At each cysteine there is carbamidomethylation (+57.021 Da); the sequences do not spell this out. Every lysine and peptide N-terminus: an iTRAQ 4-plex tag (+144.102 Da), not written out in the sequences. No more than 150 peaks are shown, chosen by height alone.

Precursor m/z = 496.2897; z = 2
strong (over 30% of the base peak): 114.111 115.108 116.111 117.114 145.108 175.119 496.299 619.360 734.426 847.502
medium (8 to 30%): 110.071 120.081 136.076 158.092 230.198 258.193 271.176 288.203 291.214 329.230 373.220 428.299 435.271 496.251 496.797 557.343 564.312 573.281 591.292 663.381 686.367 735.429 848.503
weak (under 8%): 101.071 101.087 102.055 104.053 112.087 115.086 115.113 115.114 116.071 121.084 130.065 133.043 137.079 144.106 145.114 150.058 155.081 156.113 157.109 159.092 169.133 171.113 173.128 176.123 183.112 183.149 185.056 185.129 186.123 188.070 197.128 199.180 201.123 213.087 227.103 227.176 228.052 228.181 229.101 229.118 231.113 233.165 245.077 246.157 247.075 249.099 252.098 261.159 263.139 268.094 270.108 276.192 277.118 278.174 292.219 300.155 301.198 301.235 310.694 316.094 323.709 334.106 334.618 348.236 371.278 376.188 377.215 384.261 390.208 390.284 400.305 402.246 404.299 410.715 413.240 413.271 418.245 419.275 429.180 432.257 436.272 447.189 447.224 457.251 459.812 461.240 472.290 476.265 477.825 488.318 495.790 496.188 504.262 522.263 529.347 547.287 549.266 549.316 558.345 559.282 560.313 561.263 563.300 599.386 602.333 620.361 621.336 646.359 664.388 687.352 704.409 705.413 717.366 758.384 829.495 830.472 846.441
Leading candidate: LDMSLLR (very high, 98%)
Monoisotopic mass: 990.5654 Da; Precursor error: -0.5 ppm; Intensity explained: 47%; Protein: Dynein axonemal heavy chain 2 (Dnah2, P0C6F1); Residues: 649-655; Precursor neutral mass: 990.565 Da; Stretches of unproven order: none
Interpreted peaks: 175.119 -> y1 +R; 288.203 -> y2 +L; 488.318 -> y4 +SL; 619.360 -> y5 +M; 258.193 -> b1 +L; 373.220 -> b2 +D; 504.262 -> b3 +M; 591.292 -> b4 +S; 157.109 -> y1-H2O; 158.092 -> y1-NH3; 271.176 -> y2-NH3; 384.261 -> y3-NH3; 602.333 -> y5-NH3; 717.366 -> y6-NH3; 573.281 -> b4-H2O; 686.367 -> b5-H2O; 230.198 -> a1; 476.265 -> a3; 563.300 -> a4; 316.094 -> int. DMS-H2O; 334.106 -> int. DMS; 447.189 -> int. DMSL; 104.053 -> immonium M; 112.087 -> immonium R-NH3; 145.108 -> intact tag; 114.111 -> reporter; 115.108 -> reporter; 115.113 -> reporter; 115.114 -> reporter; 116.111 -> reporter; 117.114 -> reporter; 176.123 -> y1+i; 620.361 -> y5+i

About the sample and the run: The analysed material came from Mus musculus. The sample: material: sperm; itraq mix: Cmtm4 knockout and wild type. Proteins were cut into peptides with trypsin. Data were collected on Q Exactive.